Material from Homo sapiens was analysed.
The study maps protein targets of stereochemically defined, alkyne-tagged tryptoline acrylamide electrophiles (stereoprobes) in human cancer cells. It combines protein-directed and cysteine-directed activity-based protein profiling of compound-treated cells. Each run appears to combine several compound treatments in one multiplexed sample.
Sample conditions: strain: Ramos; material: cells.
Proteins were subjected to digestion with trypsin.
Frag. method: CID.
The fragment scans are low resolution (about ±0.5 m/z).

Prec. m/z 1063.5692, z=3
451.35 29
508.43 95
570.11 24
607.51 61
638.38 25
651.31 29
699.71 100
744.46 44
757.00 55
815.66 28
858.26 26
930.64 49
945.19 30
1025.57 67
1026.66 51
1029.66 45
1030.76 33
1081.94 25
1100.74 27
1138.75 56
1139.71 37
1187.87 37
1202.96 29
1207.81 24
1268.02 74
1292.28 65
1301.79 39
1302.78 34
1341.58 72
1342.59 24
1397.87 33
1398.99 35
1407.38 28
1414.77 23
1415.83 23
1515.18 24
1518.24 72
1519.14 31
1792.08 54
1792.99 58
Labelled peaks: 451.35 y1; 508.43 y2; 607.51 y3; 744.46 y4; 815.66 y5; 930.64 y6; 1029.66 y7; 1100.74 y8; 1397.87 y11; 699.71 y11^2; 757.00 y12^2; 1407.38 y23^2; 638.38 b3; 1025.57 b7; 1138.75 b8; 570.11 b8^2; 1301.79 b9; 1414.77 b10; 1792.08 b13; 1341.58 b22^2; 651.31 y10^2 or b9^2; 1187.87 b19^2 or y9; 1026.66 b7+i; 1030.76 y7+i; 1139.71 b8+i; 1302.78 b9+i; 1415.83 b10+i; 1792.99 b13+i
Proposed peptides:
1) [+304.2071]-AVYSNADIYLFDDPLSAVDAHVGK[+304.2071]: almost certain, 99%
Precursor error: +5.4 ppm
Bond coverage: 16 of 23